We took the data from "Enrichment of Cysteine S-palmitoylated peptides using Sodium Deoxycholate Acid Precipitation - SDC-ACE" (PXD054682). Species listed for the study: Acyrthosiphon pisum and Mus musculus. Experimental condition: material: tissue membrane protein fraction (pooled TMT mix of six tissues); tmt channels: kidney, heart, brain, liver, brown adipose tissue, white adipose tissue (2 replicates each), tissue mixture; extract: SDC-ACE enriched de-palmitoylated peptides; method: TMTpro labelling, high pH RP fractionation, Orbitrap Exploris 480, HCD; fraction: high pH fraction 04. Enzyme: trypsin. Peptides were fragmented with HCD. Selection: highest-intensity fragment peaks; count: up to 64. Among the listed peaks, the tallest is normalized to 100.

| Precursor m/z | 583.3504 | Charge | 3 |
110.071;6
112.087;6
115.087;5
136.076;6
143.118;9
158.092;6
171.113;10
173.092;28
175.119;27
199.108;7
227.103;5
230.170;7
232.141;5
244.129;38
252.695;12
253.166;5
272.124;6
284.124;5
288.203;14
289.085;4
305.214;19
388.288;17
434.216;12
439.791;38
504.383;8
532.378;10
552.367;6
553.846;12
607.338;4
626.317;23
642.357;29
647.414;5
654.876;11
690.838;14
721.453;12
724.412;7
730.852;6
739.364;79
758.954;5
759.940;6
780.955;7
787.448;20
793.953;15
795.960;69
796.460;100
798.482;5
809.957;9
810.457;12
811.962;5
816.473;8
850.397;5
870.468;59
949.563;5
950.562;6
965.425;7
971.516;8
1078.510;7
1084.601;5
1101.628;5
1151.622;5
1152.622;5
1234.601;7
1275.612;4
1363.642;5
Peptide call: VALRSDLDTLK[TMTpro]GR
Confidence: 99%
Elemental formula: C69[13C]7H135N21[15N]2O23; Calculated monoisotopic mass: 1747.0277 Da; Error: +1.0 ppm; Backbone bonds with an ion: 8 of 12; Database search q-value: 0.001; Species: Mus musculus; Precursor neutral mass: 1747.029 Da; Stretches of unproven order: V1-A2, L3-R4, S5-D6, L7-D8
Identified fragments: imm(R-NH3) (112.09), a2 (143.12), y1-NH3 (158.09), b2 (171.11), y1 (175.12), y2 (232.14), cleaved tag (305.21), y5++ (439.79), y7++ (553.85), b6 (642.36), y3-NH3 (647.41), y9++ (654.88), y10-NH3++ (724.41), b11++ (758.95), y11-NH3++ (780.96), y12-NH3++ (816.47), b8 (870.47), b9 (971.52), b10 (1084.60)